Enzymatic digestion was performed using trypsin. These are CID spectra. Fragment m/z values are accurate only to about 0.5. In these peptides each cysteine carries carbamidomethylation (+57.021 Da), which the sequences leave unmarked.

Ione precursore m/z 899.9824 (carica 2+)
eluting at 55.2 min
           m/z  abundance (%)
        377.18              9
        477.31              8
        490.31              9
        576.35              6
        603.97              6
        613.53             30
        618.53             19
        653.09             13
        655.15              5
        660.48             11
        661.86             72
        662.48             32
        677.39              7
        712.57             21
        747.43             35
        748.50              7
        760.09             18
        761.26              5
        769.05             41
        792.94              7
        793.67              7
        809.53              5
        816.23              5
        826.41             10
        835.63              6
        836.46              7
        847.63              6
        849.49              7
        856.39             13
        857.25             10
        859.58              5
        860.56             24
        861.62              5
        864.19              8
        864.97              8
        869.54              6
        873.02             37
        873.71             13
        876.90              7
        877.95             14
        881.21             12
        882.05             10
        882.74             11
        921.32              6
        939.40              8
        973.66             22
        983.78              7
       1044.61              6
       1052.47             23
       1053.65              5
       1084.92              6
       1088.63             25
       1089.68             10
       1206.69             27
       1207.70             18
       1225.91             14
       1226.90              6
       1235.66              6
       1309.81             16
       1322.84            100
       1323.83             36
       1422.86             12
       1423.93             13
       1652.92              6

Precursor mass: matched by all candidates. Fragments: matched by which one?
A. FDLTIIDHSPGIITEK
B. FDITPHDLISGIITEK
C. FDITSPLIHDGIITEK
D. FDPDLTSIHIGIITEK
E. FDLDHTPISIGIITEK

Answer B: FDITPHDLISGIITEK.

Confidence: very high
Peaks accounted for: y3 (377.18) | y4 (490.31) | y6 (660.48) | y7 (747.43) | y8 (860.56) | y9 (973.66) | y10 (1088.63) | y11 (1225.91) | y11++ (613.53) | y12 (1322.84) | y12++ (661.86) | y13 (1423.93) | y13++ (712.57) | y14++ (769.05) | b4 (477.31) | b7 (826.41) | b8 (939.40) | b9 (1052.47) | b12 (1309.81) | b13 (1422.86) | b15 (1652.92) | y12-H2O++ (653.09) | y14-H2O++ (760.09) | y7 iso1 (748.50) | y8 iso1 (861.62) | b9 iso1 (1053.65) | y10 iso1 (1089.68) | y11 iso1 (1226.90) | y12 iso1 (1323.83)